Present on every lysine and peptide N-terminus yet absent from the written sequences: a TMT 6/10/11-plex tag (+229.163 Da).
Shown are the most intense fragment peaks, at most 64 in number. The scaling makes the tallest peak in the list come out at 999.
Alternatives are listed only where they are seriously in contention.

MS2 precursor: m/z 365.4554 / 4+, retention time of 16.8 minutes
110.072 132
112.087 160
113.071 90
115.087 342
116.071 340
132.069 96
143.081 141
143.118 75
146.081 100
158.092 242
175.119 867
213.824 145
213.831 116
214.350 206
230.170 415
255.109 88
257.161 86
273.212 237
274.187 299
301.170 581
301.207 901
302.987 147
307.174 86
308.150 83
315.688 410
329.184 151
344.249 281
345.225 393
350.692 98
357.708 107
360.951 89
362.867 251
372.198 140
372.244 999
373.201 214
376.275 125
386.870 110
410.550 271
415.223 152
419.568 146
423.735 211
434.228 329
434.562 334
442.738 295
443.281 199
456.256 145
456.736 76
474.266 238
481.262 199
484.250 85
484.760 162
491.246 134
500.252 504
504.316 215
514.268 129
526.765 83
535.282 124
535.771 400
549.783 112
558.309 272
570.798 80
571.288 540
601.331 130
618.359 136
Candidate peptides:
- AAADRDREAVR - 99%
Elemental formula: C56[13C]4H104N21[15N]O20; Matched intensity: 69%; Backbone bonds with an ion: 10 of 10; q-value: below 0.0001; Protein match: Atypical kinase COQ8A, mitochondrial (COQ8A, A0A9L0SB36); Location: 552-562
Peak identities: b2+ = 372.244, b1+ = 301.207, y1+ = 175.119, y7+++ = 301.170, y10-NH3++ = 571.288, y8-NH3++ = 500.252, whole tag = 230.170, y5++ = 315.688, y9-NH3++ = 535.771, y3+ = 345.225, internal AA-CO = 115.087, y2+ = 274.187, y7-NH3++ = 442.738, a2+ = 344.249, b4+ = 558.309, y1-NH3+ = 158.092, y4+ = 474.266, a1+ = 273.212, y6++ = 373.201, b3+ = 443.281, b7-NH3++ = 484.760, immonium R-NH3 = 112.087, b6++ = 415.223, b7+++ = 329.184, y4-H2O+ = 456.256, internal AA = 143.081, b8+++ = 372.198, y9-H2O++ = 535.282, y10+++ = 386.870, b5++ = 357.708, p-H2O++++ = 360.951, y2-NH3+ = 257.161, y5-NH3++ = 307.174, y10-H2O++ = 570.798

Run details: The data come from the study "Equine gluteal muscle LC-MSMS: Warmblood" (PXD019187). The sample under study is from Equus caballus. Sample details: strain: Warmblood; material: gluteus medius muscle; mixed groups: myofibrillar myopathy and control horses in one TMT10 set; extract: RIPA buffer protein extract, tryptic peptides. Enzymatic digestion was performed using trypsin. The instrument in this experiment was Q Exactive HF.